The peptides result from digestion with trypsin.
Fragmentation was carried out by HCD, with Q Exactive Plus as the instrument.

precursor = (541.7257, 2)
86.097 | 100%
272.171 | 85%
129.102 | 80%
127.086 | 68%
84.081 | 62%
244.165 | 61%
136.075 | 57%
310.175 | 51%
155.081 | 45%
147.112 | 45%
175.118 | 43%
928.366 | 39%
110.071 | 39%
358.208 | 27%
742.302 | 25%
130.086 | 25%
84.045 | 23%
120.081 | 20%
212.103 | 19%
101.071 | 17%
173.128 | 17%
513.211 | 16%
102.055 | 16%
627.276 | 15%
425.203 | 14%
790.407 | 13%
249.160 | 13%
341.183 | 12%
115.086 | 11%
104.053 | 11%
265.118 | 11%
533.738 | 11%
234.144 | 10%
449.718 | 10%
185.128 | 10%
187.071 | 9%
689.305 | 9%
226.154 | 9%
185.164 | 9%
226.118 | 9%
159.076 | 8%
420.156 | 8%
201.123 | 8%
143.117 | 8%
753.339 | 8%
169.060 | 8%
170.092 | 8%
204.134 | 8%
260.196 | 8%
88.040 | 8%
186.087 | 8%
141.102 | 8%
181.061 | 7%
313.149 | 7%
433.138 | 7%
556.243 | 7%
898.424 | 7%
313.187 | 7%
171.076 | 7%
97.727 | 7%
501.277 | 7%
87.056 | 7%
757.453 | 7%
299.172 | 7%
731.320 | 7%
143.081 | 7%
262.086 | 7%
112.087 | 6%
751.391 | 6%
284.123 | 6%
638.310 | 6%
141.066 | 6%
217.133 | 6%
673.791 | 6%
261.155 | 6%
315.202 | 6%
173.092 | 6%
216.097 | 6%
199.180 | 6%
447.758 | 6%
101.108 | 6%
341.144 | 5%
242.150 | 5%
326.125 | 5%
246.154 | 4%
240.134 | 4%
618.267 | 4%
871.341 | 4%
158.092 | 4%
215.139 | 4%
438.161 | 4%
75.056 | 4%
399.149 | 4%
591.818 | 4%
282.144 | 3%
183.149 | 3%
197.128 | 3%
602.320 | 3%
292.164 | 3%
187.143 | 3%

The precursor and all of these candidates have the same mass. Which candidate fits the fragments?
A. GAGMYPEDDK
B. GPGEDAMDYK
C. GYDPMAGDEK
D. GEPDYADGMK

(B)
Matches (b and y ions) = 3 for A, 12 for B, 2 for C and 5 for D.

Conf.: confident, 99%
Peaks accounted for: 84.045 immonium E-H2O, 84.081 immonium K-NH3, 88.040 immonium D, 101.108 immonium K, 102.055 immonium E, 104.053 immonium M, 127.086 a2, 129.102 y1-H2O, 130.086 y1-NH3, 136.075 immonium Y, 147.112 y1, 155.081 b2, 212.103 b3, 284.123 PGE internal, 292.164 y2-H2O, 310.175 y2, 313.149 a4, 341.144 b4, 399.149 PGED internal, 425.203 y3, 433.138 DAMD internal, 438.161 b5-H2O, 513.211 y9++, 556.243 y4, 627.276 y5, 742.302 y6, 871.341 y7, 928.366 y8